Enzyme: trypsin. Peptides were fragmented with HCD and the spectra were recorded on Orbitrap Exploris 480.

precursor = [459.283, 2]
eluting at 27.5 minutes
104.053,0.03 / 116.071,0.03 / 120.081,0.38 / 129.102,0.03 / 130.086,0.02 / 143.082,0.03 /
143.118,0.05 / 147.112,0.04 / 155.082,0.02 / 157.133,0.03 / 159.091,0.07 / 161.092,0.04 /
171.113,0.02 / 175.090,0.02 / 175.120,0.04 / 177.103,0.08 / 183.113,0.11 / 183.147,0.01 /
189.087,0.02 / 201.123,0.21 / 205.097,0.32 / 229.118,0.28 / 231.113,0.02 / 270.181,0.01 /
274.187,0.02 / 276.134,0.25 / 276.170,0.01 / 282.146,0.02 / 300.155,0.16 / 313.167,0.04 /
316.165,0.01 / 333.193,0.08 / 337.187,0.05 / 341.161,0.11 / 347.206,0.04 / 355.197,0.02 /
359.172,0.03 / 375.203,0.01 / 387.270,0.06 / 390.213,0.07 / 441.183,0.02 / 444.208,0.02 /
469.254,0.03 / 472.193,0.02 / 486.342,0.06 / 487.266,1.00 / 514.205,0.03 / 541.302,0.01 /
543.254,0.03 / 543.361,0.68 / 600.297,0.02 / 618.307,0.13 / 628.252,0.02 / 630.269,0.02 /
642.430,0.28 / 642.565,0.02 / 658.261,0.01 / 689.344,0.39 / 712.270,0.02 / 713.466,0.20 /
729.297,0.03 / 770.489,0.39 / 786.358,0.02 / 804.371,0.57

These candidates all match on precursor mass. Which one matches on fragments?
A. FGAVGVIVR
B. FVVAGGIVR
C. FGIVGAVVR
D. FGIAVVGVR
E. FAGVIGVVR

FGAVGVIVR, labeled A. The b and y ion matches total 11 for A, 4 for B, 5 for C, 5 for D and 7 for E.

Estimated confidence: 99%
Matched peaks: 543.361 y5; 770.489 y8; 120.081 imm. F; 205.097 b2; 642.430 y6; 276.134 b3; 713.466 y7; 177.103 a2; 486.342 y4; 387.270 y3; 143.118 internal AV-28; 347.206 a4; 175.120 y1; 274.187 y2; 171.113 internal AV; 270.181 internal GVI; 375.203 b4
Probably co-isolated: LDAMPGWK [z=2] - 147.112 y1; 229.118 b2; 300.155 b3; 333.193 y2; 390.213 y3; 487.266 y4; 618.307 y5; 689.344 y6; 804.371 y7